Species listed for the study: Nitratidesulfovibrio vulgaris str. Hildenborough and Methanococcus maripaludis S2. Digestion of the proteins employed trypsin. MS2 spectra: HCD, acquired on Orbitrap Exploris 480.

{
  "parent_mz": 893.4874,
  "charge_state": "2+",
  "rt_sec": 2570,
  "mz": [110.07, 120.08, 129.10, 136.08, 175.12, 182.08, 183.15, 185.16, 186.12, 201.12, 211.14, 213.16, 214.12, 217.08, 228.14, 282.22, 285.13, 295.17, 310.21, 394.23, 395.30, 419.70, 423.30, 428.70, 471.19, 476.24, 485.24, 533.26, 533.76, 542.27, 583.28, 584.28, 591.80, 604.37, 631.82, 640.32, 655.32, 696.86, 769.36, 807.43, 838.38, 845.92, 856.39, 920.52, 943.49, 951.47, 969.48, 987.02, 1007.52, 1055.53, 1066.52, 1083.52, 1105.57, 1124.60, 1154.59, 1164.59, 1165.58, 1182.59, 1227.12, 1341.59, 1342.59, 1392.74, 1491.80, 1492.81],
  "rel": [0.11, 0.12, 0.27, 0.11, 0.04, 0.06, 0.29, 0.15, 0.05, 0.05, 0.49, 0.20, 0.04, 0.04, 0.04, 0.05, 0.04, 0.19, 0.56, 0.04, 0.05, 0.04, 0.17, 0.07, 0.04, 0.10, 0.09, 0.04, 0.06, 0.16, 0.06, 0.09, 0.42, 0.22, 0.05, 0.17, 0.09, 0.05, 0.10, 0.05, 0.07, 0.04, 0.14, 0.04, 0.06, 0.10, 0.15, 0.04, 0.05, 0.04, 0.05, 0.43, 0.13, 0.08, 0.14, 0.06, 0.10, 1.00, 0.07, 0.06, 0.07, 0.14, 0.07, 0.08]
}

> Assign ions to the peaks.
y1 +Y at 182.08; y2 +L at 295.17; y3 +V at 394.23; y5 +PI at 604.37; b2 +HF at 285.13; b5 +GEI at 584.28; b6 +A at 655.32; b7 +N at 769.36; b8 +S at 856.39; b8^2 at 428.70; b9 +I at 969.48; b9^2 at 485.24; b10 +N at 1083.52; b10^2 at 542.27; b11 +V at 1182.59; b11^2 at 591.80; b12^2 +P at 640.32; b13 +I at 1392.74; b13^2 at 696.86; b14 +V at 1491.80; b8-H2O at 838.38; b9-H2O at 951.47; b9-H2O^2 at 476.24; b10-H2O^2 at 533.26; b10-NH3^2 at 533.76; b11-H2O at 1164.59; b11-NH3^2 at 583.28; b12-NH3^2 at 631.82; a10 at 1055.53; a11 at 1154.59; int. PI-CO at 183.15; int. IV-CO at 185.16; int. NV-CO at 186.12; int. SI at 201.12; int. PI at 211.14; int. IV at 213.16; int. NV at 214.12; int. IN at 228.14; int. VPI at 310.21; int. PIVL at 423.30; H immonium at 110.07; F immonium at 120.08; Y immonium at 136.08; b14 13C at 1492.81

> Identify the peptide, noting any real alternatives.
1. HFGEIANSINVPIVLY 0.99

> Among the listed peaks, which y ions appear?
y1, y2, y3 and y5.

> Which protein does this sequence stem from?
4-hydroxy-tetrahydrodipicolinate synthase (dapA, Q6LZP8, Methanococcus maripaludis), residues 116 to 131.

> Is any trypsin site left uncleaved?
None.

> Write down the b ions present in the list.
b2, b5, b6, b7, b8, b9, b10, b11, b12, b13 and b14.